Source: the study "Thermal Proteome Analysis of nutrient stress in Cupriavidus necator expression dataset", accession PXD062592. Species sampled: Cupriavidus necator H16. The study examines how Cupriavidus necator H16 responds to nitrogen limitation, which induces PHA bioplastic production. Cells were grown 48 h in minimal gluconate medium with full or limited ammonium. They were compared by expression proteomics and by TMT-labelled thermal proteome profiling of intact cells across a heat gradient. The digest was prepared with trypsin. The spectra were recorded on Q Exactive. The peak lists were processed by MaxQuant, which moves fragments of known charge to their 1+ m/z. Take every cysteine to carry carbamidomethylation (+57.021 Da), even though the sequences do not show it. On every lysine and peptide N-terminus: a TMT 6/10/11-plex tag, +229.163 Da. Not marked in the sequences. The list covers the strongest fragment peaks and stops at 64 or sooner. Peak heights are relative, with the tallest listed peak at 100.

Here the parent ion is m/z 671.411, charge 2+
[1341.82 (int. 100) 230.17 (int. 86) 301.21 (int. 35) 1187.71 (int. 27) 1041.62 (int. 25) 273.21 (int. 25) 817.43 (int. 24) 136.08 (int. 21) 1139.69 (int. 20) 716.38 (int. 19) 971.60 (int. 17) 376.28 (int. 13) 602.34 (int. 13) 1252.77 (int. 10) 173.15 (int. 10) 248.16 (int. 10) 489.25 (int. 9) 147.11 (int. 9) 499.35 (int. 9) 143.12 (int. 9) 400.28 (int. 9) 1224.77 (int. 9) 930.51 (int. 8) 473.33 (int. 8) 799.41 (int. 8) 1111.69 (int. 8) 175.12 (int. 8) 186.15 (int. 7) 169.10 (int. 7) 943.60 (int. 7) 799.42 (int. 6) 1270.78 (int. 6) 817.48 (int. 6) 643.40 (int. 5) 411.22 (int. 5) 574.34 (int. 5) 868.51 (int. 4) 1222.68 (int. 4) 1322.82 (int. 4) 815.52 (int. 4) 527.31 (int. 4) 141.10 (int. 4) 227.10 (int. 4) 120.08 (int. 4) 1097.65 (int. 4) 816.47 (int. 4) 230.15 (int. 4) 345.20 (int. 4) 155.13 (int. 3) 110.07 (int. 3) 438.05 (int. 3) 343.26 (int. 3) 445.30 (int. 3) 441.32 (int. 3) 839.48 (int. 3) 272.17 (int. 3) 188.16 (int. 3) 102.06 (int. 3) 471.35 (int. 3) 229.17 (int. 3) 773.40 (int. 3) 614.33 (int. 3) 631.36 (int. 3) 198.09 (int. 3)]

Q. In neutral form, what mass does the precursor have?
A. The neutral mass is 1340.807 Da, from (m/z − 1.00728) × 2.

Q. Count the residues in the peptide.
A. 9 residues long.

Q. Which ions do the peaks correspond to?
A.
1341.82	precursor
230.17	intact tag
301.21	b1
1041.62	y8
273.21	a1
1139.69	b7
971.60	b5
1252.77	b8
1224.77	a8
1111.69	a7
943.60	a5
574.34	internal-ESK
815.52	y6
527.31	b3
839.48	internal-PESKPA
102.06	Imm-E
614.33	b4

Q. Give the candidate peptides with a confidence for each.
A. APESKPALA, probability 0.99

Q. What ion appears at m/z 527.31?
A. The ion b3 accounts for m/z 527.31: the first 3 residues (APE), charge 1+.